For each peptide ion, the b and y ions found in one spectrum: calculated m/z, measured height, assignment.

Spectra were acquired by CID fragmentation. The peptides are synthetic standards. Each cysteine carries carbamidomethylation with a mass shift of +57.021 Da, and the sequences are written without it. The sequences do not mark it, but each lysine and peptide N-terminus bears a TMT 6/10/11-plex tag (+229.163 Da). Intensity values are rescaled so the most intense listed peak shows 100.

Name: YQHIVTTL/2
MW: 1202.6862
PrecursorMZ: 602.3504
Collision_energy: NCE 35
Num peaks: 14
233.150 7 y2
334.197 9 y3
386.221 64 b4(2+)
433.266 4 y4
435.755 100 b5(2+)
486.279 64 b6(2+)
521.292 7 b2
536.803 33 b7(2+)
546.350 15 y5
658.351 31 b3
683.409 1 y6
771.435 43 b4
870.503 56 b5
971.551 5 b6

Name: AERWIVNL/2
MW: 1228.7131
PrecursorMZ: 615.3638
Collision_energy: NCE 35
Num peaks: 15
246.145 3 y2
301.207 3 b1
345.213 2 y3
386.719 4 b4(2+)
430.250 8 b2
443.261 11 b5(2+)
458.297 1 y4
492.795 21 b6(2+)
549.817 100 b7(2+)
586.351 7 b3
772.430 1 b4
800.478 6 y6
885.514 6 b5
929.520 3 y7
984.583 8 b6

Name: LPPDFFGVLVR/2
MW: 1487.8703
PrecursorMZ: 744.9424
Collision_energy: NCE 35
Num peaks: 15
343.254 32 b1
440.307 1 b2
525.293 2 y9(2+)
543.361 1 y5
573.819 33 y10(2+)
652.387 18 b4
690.430 1 y6
837.498 27 y7
952.525 3 y8
1003.545 2 b7
1049.578 6 y9
1102.613 2 b8
1146.631 100 y10
1215.698 1 b9
1314.766 3 b10